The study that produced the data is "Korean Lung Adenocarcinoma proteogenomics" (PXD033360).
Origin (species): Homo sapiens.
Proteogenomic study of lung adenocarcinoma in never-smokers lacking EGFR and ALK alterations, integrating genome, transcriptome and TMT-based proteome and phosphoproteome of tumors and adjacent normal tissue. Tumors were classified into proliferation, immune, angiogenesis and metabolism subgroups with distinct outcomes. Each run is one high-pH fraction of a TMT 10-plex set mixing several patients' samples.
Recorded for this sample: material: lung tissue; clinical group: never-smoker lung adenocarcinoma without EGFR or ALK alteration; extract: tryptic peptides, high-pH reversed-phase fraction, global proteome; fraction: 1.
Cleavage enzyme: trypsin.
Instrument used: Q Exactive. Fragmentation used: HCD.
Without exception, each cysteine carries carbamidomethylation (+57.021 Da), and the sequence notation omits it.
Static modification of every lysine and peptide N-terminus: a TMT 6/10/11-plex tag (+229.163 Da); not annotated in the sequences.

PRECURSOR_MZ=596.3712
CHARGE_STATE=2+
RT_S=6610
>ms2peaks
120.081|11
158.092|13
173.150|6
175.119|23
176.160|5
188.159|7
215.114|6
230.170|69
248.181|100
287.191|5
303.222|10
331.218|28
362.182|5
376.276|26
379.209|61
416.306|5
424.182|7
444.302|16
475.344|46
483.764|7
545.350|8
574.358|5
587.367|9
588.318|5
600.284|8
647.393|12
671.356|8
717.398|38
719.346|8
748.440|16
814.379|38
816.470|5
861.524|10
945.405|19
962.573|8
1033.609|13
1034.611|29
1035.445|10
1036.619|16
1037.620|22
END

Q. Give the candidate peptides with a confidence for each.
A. TLTGDVK
Confidence: secure, 99%
Other contenders: n/a

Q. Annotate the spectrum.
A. 230.170 whole tag | 303.222 a1 | 331.218 b1 | 376.276 y1 | 416.306 a2 | 444.302 b2 | 475.344 y2 | 545.350 b3 | 587.367 p-H2O²⁺ | 647.393 y4 | 717.398 b5 | 748.440 y5 | 816.470 b6 | 861.524 y6